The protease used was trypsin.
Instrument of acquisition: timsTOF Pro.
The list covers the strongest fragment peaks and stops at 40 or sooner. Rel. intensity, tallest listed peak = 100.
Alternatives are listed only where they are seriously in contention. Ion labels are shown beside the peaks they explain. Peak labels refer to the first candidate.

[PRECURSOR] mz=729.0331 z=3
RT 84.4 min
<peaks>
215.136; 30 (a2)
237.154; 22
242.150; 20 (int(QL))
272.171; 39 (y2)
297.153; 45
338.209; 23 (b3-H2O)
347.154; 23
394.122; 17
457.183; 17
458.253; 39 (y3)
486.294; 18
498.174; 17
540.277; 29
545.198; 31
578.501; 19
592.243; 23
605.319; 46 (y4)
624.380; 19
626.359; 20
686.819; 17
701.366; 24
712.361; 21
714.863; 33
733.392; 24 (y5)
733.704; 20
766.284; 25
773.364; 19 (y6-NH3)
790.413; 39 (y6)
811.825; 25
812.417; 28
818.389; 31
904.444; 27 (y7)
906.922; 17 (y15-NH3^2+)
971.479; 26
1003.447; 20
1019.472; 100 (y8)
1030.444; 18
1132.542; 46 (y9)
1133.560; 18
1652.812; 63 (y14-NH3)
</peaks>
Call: EILC(+57.02)PAQLQLDNGQFWPR - 90%
Modifications: carbamidomethylation on C4 | Elemental formula: C98H149N27O28S | Calculated mass: 2184.0786 Da | Precursor mass error: -0.5 ppm | Intensity explained: 47% | Bonds covered: 8 of 17 | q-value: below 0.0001 | Residues whose order the peaks leave open: E1-Q9, P17-R18